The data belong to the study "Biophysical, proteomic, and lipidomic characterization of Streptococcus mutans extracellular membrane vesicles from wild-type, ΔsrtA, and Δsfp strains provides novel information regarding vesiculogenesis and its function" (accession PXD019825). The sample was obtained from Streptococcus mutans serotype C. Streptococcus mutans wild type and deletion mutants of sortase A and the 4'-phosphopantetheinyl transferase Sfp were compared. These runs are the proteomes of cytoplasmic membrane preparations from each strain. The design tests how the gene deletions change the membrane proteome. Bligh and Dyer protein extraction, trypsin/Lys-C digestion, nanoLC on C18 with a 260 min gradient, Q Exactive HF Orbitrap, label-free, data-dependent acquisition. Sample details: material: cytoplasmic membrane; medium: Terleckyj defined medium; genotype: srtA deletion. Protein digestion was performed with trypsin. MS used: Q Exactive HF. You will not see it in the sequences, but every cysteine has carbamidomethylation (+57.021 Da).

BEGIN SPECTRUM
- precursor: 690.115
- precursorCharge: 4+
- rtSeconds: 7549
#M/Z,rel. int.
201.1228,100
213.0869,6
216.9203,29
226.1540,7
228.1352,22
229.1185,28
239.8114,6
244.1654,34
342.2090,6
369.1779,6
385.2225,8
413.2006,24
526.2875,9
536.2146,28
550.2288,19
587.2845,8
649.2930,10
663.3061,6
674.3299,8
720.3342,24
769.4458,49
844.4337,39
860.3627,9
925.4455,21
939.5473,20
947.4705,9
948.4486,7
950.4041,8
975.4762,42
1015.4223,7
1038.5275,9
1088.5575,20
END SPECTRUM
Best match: IRGMESLGMICSLQELGLPDSIIPK
Confidence in the match: 0.90
PTMs: only the fixed ones
Elemental formula: C119H205N31O37S3
Share of listed intensity explained: 41%
Bonds covered: 7 of 24
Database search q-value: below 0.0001
Source protein: Phenylalanine--tRNA ligase beta subunit (pheT, Q8CWX2)
Taxon: Streptococcus mutans
Measured neutral mass: 2756.431 Da
Residues whose order the peaks leave open: I1-S6, L7-G8, C11-L16, G17-L18, P19-I23, P24-K25
Peak identities:
| m/z | ion |
|---|---|
| 226.1540 | y2-H2O |
| 244.1654 | y2 |
| 385.2225 | y7(2+) |
| 413.2006 | internal LPDS |
| 526.2875 | internal PDSII |
| 674.3299 | b6 |
| 769.4458 | y7 |
| 844.4337 | b8 |
| 939.5473 | y9 |
| 975.4762 | b9 |
| 1088.5575 | b10 |